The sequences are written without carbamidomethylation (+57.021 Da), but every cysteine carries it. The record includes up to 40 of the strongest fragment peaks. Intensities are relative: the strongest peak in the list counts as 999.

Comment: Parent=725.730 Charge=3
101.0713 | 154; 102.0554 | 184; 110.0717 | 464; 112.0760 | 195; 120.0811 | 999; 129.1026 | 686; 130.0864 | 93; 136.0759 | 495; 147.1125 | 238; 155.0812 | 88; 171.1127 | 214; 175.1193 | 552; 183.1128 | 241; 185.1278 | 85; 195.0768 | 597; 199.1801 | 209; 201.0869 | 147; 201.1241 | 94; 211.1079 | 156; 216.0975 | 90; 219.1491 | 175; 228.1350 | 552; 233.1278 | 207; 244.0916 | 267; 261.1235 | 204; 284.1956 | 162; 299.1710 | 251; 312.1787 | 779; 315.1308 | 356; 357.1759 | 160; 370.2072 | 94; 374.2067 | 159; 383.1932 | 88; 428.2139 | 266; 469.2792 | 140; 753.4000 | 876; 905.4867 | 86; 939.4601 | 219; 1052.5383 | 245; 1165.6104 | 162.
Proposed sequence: INEAIVAVQ(+0.98)AIIADPKTDHR
Conf.: medium, 80%
Other contenders: INEAIVAVQAIIADPKTDHR isolated at M+1 [very low, 5%]
Taxon: Homo sapiens
Precursor neutral mass: 2174.168 Da
Matched peaks, taking the likeliest candidate:
101.0713 | 154 "unassigned"; 102.0554 | 184 "immonium E"; 110.0717 | 464 "immonium H"; 112.0760 | 195 "unassigned"; 120.0811 | 999 "unassigned"; 129.1026 | 686 "unassigned"; 130.0864 | 93 "unassigned"; 136.0759 | 495 "unassigned"; 147.1125 | 238 "unassigned"; 155.0812 | 88 "unassigned"; 171.1127 | 214 "unassigned"; 175.1193 | 552 "y1"; 183.1128 | 241 "unassigned"; 185.1278 | 85 "unassigned"; 195.0768 | 597 "unassigned"; 199.1801 | 209 "unassigned"; 201.0869 | 147 "unassigned"; 201.1241 | 94 "unassigned"; 211.1079 | 156 "b2-NH3"; 216.0975 | 90 "unassigned"; 219.1491 | 175 "unassigned"; 228.1350 | 552 "b2"; 233.1278 | 207 "unassigned"; 244.0916 | 267 "unassigned"; 261.1235 | 204 "unassigned"; 284.1956 | 162 "internal-AIV"; 299.1710 | 251 "unassigned"; 312.1787 | 779 "y2"; 315.1308 | 356 "internal-NEA"; 357.1759 | 160 "b3"; 370.2072 | 94 "unassigned"; 374.2067 | 159 "unassigned"; 383.1932 | 88 "unassigned"; 428.2139 | 266 "b4"; 469.2792 | 140 "unassigned"; 753.4000 | 876 "y6"; 905.4867 | 86 "unassigned"; 939.4601 | 219 "y8"; 1052.5383 | 245 "y9"; 1165.6104 | 162 "y10".

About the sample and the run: The biological material was derived from Homo sapiens. The sample: material: peripheral blood mononuclear cells; treatment: untreated control; extract: nuclear proteins; method: Q Exactive LC-MS/MS. Peptides were produced with trypsin as the protease. Acquired with HCD fragmentation.